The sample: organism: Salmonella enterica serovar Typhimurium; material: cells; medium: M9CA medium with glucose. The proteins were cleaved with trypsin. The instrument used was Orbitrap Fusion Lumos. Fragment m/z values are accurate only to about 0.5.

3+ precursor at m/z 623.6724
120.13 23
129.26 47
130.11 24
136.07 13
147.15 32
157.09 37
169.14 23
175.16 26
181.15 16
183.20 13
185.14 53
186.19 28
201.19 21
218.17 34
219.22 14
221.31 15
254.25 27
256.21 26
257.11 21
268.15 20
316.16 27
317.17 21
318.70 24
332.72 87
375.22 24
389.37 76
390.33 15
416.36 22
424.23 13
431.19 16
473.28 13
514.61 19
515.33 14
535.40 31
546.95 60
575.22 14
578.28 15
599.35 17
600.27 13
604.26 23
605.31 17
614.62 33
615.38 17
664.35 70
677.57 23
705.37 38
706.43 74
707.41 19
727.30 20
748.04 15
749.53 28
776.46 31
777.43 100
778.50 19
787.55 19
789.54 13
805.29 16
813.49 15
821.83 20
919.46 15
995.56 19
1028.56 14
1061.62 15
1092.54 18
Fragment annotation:
y1+ +K 147.15
y2+ +A 218.17
y4+ +VV 416.36
y5+ +V 515.33
y9+ 995.56
b4+ 535.40
b4++ 268.15
b5+ +E 664.35
b5++ 332.72
b8++ +LPA 473.28
b8+++ 316.16
b10++ +M[Oxidation]D 604.26
b6++ or y7++ 389.37
y10++ or b9++ 546.95
b12++ or y13-H2O++ 727.30
y7+ or b6+ 777.43
y10+ or b9+ 1092.54
imm F 120.13
Call: LRQHELPAM[Oxidation]DFVVVAK - 70% or LRQHELPSMDFVVVAK - 25%